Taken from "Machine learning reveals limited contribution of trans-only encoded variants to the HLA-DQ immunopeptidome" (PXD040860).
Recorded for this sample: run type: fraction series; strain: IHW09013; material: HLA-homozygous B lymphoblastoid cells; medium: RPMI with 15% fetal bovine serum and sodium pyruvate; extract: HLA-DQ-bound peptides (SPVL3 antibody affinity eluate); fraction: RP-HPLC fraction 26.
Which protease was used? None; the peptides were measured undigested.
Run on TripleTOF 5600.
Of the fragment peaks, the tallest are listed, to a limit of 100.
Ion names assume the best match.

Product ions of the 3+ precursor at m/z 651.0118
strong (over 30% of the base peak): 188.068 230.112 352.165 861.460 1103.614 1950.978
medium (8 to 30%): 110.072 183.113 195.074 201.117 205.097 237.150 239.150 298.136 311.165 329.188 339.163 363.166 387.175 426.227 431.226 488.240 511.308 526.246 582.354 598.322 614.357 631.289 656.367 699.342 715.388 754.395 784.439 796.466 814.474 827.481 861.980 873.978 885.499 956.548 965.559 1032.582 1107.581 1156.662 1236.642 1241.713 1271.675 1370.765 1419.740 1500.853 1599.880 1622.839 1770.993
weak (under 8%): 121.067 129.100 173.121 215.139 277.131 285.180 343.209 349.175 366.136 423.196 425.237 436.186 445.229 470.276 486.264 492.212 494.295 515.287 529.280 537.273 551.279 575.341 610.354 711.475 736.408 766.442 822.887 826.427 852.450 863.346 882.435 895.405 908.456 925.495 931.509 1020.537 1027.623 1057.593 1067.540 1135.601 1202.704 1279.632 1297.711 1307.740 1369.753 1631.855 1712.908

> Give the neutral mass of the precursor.
1950.014 Da, where the mass equals 3 times (m/z − 1.00728).

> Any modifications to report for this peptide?
No, nothing to report.

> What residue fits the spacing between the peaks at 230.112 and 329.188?
That is a gap of 99.076, so it matches valine (V) (residue mass 99.068).

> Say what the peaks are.
  205.10 y1
  352.17 y2
  908.46 y7
  1135.60 y9
  1236.64 y10
  1307.74 y11
  754.40 y13^2+
  1622.84 y14
  861.46 y15^2+
  925.50 y16^2+
  230.11 b2
  329.19 b3
  715.39 b7
  1599.88 b15
  873.98 b16^2+
  852.45 y15-18^2+
  311.17 b3-18

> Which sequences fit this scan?
TQVDTVATKVKDALEFW
P(correct): 0.99

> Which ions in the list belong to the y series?
y1, y2, y7, y9, y10, y11, y13, y14, y15 and y16.

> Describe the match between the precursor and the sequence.
Theory gives m/z 651.0106; the error is then +1.9 ppm.